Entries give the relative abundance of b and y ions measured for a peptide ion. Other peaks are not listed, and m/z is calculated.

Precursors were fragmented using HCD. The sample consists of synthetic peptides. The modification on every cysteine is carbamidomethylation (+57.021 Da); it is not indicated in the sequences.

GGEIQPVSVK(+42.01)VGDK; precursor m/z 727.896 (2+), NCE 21
productMz 970.557 | abundance 100 | ann y9+
productMz 485.235 | abundance 30 | ann b5+
productMz 1098.615 | abundance 20 | ann y10+
productMz 357.177 | abundance 19 | ann b4+
productMz 244.093 | abundance 11 | ann b3+
productMz 549.811 | abundance 9 | ann y10++
productMz 774.436 | abundance 9 | ann y7+
productMz 319.161 | abundance 6 | ann y3+
productMz 588.335 | abundance 5 | ann y5+
productMz 606.353 | abundance 5 | ann y11++
productMz 681.357 | abundance 4 | ann b7+
productMz 1136.631 | abundance 4 | ann b11+
productMz 418.230 | abundance 3 | ann y4+
productMz 115.050 | abundance 2 | ann b2+
productMz 485.782 | abundance 2 | ann y9++
productMz 687.404 | abundance 2 | ann y6+
productMz 867.457 | abundance 2 | ann b9+
productMz 873.504 | abundance 2 | ann y8+
productMz 1037.563 | abundance 2 | ann b10+

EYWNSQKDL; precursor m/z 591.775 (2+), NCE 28
productMz 890.437 | abundance 100 | ann y7+
productMz 704.357 | abundance 87 | ann y6+
productMz 590.314 | abundance 58 | ann y5+
productMz 375.224 | abundance 44 | ann y3+
productMz 293.113 | abundance 34 | ann b2+
productMz 132.102 | abundance 25 | ann y1+
productMz 247.129 | abundance 21 | ann y2+
productMz 1051.448 | abundance 19 | ann b8+
productMz 503.282 | abundance 16 | ann y4+
productMz 445.722 | abundance 15 | ann y7++
productMz 479.193 | abundance 9 | ann b3+
productMz 527.254 | abundance 6 | ann y8++

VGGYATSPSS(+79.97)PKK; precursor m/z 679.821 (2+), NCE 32
productMz 911.423 | abundance 100 | ann y8+
productMz 982.461 | abundance 82 | ann y9+
productMz 723.344 | abundance 65 | ann y6+
productMz 810.376 | abundance 63 | ann y7+
productMz 214.119 | abundance 39 | ann b3+
productMz 372.261 | abundance 39 | ann y3+
productMz 157.097 | abundance 20 | ann b2+
productMz 630.287 | abundance 20 | ann y12++
productMz 377.182 | abundance 16 | ann b4+
productMz 1259.567 | abundance 16 | ann y12+
productMz 147.113 | abundance 12 | ann y1+
productMz 448.219 | abundance 12 | ann b5+
productMz 1202.545 | abundance 10 | ann y11+
productMz 1145.524 | abundance 8 | ann y10+
productMz 539.259 | abundance 5 | ann y4+
productMz 549.267 | abundance 5 | ann b6+
productMz 636.299 | abundance 5 | ann b7+
productMz 491.734 | abundance 4 | ann y9++
productMz 573.266 | abundance 4 | ann y10++
productMz 601.776 | abundance 4 | ann y11++
productMz 275.208 | abundance 3 | ann y2+
productMz 733.352 | abundance 2 | ann b8+

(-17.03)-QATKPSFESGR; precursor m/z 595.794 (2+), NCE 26
productMz 596.304 | abundance 100 | ann b6+
productMz 779.368 | abundance 34 | ann y7+
productMz 319.172 | abundance 2 | ann y3+
productMz 390.188 | abundance 2 | ann y7++
productMz 412.219 | abundance 2 | ann b4+
productMz 454.235 | abundance 2 | ann y8++
productMz 682.315 | abundance 2 | ann y6+
productMz 448.215 | abundance 1 | ann y4+
productMz 504.759 | abundance 1 | ann y9++